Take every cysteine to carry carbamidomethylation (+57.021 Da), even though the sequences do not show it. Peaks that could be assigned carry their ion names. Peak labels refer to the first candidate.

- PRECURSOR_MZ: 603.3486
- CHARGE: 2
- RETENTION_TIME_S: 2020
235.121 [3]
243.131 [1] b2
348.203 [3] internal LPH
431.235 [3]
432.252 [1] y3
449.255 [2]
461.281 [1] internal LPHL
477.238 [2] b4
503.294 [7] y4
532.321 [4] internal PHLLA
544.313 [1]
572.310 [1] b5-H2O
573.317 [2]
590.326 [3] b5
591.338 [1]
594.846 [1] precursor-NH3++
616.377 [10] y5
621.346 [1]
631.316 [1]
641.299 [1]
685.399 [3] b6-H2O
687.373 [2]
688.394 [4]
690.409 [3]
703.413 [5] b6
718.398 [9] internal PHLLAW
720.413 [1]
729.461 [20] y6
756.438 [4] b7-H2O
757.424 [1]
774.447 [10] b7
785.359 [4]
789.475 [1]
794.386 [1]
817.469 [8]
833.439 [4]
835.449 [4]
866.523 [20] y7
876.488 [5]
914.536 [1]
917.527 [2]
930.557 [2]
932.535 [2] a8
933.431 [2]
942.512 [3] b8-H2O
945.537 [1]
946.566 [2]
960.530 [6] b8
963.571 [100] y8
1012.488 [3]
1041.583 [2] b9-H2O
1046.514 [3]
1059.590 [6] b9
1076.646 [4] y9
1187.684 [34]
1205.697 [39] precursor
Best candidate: ELPHLLAWVK
Reliability: firm
Other possibilities: none
Mods: none | Calculated mass: 1204.6968 Da | Mass error: -11.8 ppm | Source protein: ABM domain-containing protein (PDIGIT_LOCUS2292, A0A9W4U3I8) | Position in protein: 75-84 | Taxon: Periconia digitata

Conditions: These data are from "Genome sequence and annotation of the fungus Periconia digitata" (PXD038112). The sample under study is from Periconia digitata. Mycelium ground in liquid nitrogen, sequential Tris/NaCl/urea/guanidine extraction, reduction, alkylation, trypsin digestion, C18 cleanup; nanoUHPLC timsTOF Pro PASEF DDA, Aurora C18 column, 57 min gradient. The sample: strain: Y3 (CNCM I-4278); material: mycelium. Digested with trypsin. Recorded on timsTOF Pro.